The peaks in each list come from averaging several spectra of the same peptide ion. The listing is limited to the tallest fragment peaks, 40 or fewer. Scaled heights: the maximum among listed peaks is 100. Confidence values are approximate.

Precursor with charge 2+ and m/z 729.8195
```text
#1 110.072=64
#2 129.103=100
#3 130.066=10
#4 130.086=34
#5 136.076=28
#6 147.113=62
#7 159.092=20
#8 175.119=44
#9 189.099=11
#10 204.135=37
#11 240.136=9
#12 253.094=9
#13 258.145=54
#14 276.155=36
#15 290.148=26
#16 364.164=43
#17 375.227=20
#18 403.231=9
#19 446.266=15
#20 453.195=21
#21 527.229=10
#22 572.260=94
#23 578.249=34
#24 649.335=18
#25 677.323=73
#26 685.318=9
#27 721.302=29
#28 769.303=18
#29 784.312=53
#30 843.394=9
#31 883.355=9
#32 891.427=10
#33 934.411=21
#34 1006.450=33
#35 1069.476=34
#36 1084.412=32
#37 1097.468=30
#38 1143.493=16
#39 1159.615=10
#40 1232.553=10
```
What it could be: {"WEHN[Deamidated]QDAMAVEK": "secure"}
Mods: deamidation on N4 | Intensity explained: 54% | Organism: Escherichia coli
Peak identities:
* 110.072 = Imm-H
* 129.103 = y1-H2O
* 130.086 = y1-NH3
* 147.113 = y1
* 159.092 = Imm-W
* 253.094 = int HN[Deamidated]
* 258.145 = y2-H2O
* 276.155 = y2
* 375.227 = y3
* 446.266 = y4
* 453.195 = b3
* 572.260 = y10++
* 721.302 = precursor-NH3++
* 891.427 = y8
* 1006.450 = y9
* 1084.412 = b9
* 1143.493 = y10

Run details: The analysed material came from Escherichia coli. Method used for fragmentation: HCD.